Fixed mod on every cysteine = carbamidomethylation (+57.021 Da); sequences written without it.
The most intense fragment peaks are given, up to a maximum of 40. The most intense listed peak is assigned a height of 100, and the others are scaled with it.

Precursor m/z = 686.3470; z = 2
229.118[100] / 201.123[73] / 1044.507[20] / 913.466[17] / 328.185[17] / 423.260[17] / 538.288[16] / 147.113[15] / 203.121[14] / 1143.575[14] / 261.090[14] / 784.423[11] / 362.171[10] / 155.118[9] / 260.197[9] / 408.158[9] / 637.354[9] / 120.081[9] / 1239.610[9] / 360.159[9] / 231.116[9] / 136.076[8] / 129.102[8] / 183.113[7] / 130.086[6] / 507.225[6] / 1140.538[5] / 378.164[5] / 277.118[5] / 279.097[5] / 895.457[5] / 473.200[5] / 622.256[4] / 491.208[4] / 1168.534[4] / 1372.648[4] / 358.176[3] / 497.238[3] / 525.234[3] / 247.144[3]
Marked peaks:
120.081,immonium F
129.102,y1-H2O+
130.086,y1-NH3+
136.076,immonium Y
147.113,y1+
201.123,a2+
203.121,internal-VM-CO
229.118,b2+
231.116,internal-VM
247.144,internal-FV
260.197,y2+
261.090,internal-ME
277.118,internal-EF
279.097,internal-DY
328.185,b3+
360.159,internal-EVM
362.171,internal-FVD
378.164,internal-VDY
408.158,internal-MEF
423.260,y3+
507.225,internal-VMEF
525.234,internal-FVDY
538.288,y4+
637.354,y5+
784.423,y6+
895.457,y7-H2O+
913.466,y7+
1044.507,y8+
1143.575,y9+
Ranked matches: {"VEVMEFVDYLK": "near certain, 99%"}
Molecular formula: C64H98N12O19S
Calculated monoisotopic mass: 1370.6792 Da
Bonds covered: 9 of 10
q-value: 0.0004
Order not fixed by the main ion series: V1-E2

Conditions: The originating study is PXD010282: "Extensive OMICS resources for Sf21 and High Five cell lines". The study covers Spodoptera frugiperda and Trichoplusia ni. Experimental condition: strain: Sf21; material: cells; extract: tryptic peptides, high pH reversed-phase prefractionated; method: MaxQuant Andromeda peak list, HCD FTMS. Protease: trypsin. Charge deconvolution was applied to those fragments whose charge was readable.